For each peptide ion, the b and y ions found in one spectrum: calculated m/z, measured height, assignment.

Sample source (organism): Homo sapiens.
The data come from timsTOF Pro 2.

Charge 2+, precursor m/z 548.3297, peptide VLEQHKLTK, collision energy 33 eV
- 342.202 (rel. 100) [b3]
- 626.398 (rel. 84) [y5]
- 361.245 (rel. 79) [y3]
- 489.340 (rel. 79) [y4]
- 607.320 (rel. 74) [b5]
- 883.500 (rel. 61) [y7]
- 470.261 (rel. 47) [b4]
- 735.415 (rel. 46) [b6]
- 754.457 (rel. 45) [y6]
- 848.499 (rel. 44) [b7]
- 996.584 (rel. 36) [y8]
- 949.547 (rel. 11) [b8]

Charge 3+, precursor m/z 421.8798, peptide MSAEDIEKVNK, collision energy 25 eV
- 617.362 (rel. 100) [y5]
- 566.796 (rel. 68) [y10^2+]
- 488.319 (rel. 53) [y4]
- 423.240 (rel. 40) [y7^2+]
- 360.224 (rel. 38) [y3]
- 730.446 (rel. 30) [y6]
- 487.761 (rel. 29) [y8^2+]
- 974.515 (rel. 29) [y8]
- 261.156 (rel. 27) [y2]
- 219.080 (rel. 24) [b2]
- 534.186 (rel. 23) [b5]
- 845.473 (rel. 20) [y7]

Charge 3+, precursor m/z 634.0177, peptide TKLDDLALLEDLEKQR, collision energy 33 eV
- 779.410 (rel. 100) [y13^2+]
- 560.315 (rel. 97) [y4]
- 572.322 (rel. 95) [y9^2+]
- 664.383 (rel. 88) [y11^2+]
- 788.426 (rel. 88) [y6]
- 431.272 (rel. 82) [y3]
- 1030.553 (rel. 78) [y8]
- 343.234 (rel. 74) [b3]
- 607.841 (rel. 70) [y10^2+]
- 573.288 (rel. 66) [b5]
- 1143.637 (rel. 66) [y9]
- 303.178 (rel. 63) [y2]
- 458.261 (rel. 62) [b4]
- 686.372 (rel. 62) [b6]
- 673.399 (rel. 56) [y5]
- 515.780 (rel. 45) [y8^2+]
- 721.896 (rel. 45) [y12^2+]
- 1214.674 (rel. 45) [y10]
- 287.148 (rel. 38) [b5^2+]
- 337.203 (rel. 30) [y5^2+]
- 917.469 (rel. 21) [y7]
- 835.952 (rel. 16) [y14^2+]
- 757.409 (rel. 14) [b7]
- 870.493 (rel. 14) [b8]

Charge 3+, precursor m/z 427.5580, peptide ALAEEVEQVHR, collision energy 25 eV
- 668.347 (rel. 100) [y5]
- 411.246 (rel. 74) [y3]
- 539.305 (rel. 43) [y4]
- 896.458 (rel. 41) [y7]
- 767.416 (rel. 35) [y6]

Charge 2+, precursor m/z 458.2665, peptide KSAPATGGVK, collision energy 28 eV
- 629.362 (rel. 100) [y7]
- 787.431 (rel. 57) [y9]
- 700.399 (rel. 37) [y8]
- 455.261 (rel. 34) [b5]
- 532.309 (rel. 30) [y6]
- 613.330 (rel. 30) [b7]
- 769.420 (rel. 13) [b9]
- 360.224 (rel. 13) [y4]
- 670.352 (rel. 12) [b8]
- 461.272 (rel. 11) [y5]
- 303.203 (rel. 6) [y3]

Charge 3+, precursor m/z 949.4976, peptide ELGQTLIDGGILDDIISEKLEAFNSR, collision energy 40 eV
- 1103.073 (rel. 100) [y20^2+]
- 642.346 (rel. 68) [b6]
- 300.155 (rel. 32) [b3]
- 428.214 (rel. 27) [b4]
- 529.262 (rel. 15) [b5]
- 703.886 (rel. 12) [y12^2+]
- 1046.531 (rel. 12) [y19^2+]
- 1180.596 (rel. 12) [y10]